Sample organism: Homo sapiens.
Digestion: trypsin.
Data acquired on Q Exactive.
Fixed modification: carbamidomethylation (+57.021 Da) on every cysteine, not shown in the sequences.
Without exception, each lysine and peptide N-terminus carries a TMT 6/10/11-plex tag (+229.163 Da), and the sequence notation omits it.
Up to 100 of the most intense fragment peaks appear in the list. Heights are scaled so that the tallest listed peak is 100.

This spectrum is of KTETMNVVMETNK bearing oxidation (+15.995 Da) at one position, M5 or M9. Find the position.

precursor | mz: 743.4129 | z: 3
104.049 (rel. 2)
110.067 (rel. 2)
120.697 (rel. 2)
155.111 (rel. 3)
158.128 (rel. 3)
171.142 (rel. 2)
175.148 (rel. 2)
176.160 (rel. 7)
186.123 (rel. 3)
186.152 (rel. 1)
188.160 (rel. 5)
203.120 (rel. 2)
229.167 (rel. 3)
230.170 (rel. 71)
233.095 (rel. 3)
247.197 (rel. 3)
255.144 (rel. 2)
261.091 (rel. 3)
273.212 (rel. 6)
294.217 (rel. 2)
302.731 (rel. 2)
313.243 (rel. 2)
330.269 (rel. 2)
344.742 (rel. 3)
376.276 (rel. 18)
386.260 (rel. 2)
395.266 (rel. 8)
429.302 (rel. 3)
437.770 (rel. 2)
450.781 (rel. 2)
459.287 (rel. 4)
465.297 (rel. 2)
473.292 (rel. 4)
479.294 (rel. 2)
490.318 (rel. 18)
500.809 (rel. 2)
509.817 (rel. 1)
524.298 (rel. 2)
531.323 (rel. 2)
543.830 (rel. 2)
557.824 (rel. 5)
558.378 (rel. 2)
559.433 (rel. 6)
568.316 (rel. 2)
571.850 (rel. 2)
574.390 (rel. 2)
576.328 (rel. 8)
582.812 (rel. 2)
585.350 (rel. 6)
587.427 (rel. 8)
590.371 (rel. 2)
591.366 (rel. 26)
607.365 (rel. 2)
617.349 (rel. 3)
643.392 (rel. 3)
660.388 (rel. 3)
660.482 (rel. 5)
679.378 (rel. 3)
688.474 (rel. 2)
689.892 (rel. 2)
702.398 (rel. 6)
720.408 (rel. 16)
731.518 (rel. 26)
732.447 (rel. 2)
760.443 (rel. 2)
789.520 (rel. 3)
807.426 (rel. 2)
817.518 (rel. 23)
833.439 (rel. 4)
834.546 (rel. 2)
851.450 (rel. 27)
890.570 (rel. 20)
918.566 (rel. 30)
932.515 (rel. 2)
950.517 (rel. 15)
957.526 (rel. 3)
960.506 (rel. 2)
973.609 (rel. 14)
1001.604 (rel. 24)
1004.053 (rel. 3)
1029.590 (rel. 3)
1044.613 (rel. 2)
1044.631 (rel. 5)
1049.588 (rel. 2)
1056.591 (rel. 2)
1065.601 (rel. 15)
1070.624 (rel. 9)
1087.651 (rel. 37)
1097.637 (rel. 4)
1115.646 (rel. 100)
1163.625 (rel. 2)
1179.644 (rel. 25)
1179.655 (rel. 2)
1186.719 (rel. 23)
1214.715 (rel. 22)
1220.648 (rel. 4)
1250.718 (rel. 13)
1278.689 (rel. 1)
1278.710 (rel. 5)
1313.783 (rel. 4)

Site: M5. Peptide: KTETM[+15.9949]NVVMETNK. Take y(5) at 851.450, y(6) at 950.517 and b(7) at 1278.710: this evidence fits M5 and not M9.

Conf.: confident
Fragment annotation: {"intact tag": 230.170, "b(1)²⁺": 294.217, "b(2)²⁺": 344.742, "y(1)": 376.276, "b(4)-H2O²⁺": 450.781, "y(2)-NH3": 473.292, "y(2)": 490.318, "b(5)-H2O²⁺": 524.298, "a(1)": 559.433, "b(1)": 587.427, "y(3)": 591.366, "a(2)": 660.482, "b(2)": 688.474, "y(4)-H2O": 702.398, "y(4)": 720.408, "a(3)": 789.520, "b(3)": 817.518, "y(5)-H2O": 833.439, "y(5)": 851.450, "a(4)": 890.570, "b(4)": 918.566, "y(6)-H2O": 932.515, "y(6)": 950.517, "b(5)-CH4SO": 1001.604, "y(7)": 1049.588, "b(5)": 1065.601, "b(6)-CH4SO": 1115.646, "y(8)": 1163.625, "b(6)": 1179.644, "b(7)-CH4SO": 1214.715, "a(7)": 1250.718, "b(7)": 1278.710, "b(8)-CH4SO": 1313.783}